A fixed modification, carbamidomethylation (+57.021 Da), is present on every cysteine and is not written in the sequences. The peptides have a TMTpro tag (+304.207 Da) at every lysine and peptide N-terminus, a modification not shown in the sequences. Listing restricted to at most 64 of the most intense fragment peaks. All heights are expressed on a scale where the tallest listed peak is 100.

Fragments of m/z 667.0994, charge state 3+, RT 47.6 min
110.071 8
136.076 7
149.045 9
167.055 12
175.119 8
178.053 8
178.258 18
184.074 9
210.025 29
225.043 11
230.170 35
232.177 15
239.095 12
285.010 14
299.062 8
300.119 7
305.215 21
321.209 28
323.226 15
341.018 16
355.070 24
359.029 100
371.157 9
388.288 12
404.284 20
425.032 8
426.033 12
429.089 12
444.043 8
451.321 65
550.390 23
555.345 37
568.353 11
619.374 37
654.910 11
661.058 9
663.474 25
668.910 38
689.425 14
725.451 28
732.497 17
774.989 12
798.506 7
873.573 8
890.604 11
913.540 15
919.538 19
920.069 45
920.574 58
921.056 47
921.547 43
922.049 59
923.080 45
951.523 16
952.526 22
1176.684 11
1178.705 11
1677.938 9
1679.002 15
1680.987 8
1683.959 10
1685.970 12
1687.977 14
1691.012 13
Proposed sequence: VKGTDQVLVK (0.99)
Chemical formula: C72[13C]21H162N16[15N]6O24
Share of listed intensity explained: 25%
Cleavages seen: 6 of 9
Taxon: Mus musculus
Observed mass: 1998.276 Da
Peak labels:
- cleaved tag, 305.215
- b1, 404.284
- y1, 451.321
- y2, 550.390
- b5++, 555.345
- b6++, 619.374
- y3, 663.474
- b7++, 668.910
- b8++, 725.451
- b9++, 774.989
- y9++, 798.506
- y5-NH3, 873.573
- y5, 890.604

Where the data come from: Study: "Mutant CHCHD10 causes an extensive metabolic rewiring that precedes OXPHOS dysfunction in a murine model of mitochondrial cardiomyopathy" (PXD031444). Material from Mus musculus was analysed. Conditions of this sample: material: heart. The protease used was trypsin. MS instrument: Orbitrap Fusion Lumos | fragmentation: HCD.